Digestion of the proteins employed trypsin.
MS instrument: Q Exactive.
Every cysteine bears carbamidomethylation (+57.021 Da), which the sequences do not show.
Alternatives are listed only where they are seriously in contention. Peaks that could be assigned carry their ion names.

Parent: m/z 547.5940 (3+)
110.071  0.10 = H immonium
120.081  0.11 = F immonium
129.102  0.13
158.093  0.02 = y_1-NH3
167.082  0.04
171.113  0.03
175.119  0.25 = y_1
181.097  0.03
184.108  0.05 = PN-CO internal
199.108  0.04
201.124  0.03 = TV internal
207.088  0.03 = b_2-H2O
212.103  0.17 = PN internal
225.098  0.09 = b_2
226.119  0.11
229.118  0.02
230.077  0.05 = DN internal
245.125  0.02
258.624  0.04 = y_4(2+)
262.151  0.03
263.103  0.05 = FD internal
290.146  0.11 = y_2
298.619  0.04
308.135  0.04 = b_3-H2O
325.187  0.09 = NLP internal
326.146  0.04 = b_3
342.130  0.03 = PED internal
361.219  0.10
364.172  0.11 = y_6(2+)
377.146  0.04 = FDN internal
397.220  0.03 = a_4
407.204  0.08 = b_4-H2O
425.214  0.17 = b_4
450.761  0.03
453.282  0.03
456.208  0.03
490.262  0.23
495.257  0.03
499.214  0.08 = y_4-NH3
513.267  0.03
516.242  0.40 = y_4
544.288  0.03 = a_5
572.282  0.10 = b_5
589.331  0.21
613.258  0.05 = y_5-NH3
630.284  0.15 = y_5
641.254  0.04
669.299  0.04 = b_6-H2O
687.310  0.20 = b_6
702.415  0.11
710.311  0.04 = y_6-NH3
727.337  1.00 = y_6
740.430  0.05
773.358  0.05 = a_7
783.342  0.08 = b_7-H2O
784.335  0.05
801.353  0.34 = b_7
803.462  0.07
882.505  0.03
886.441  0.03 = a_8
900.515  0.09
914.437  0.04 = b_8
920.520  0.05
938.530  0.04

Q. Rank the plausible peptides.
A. HSTVFDNLPNPEDR [99%]
Likely also present: KVPQVSTPTLVEVSR/3 at m/z 547.32, with y_2 262.151, y_3 361.219, b_4 453.282, y_4 490.262, y_5 589.331, y_6 702.415, b_7 740.430, y_7 803.462, y_8 900.515, b_9 938.530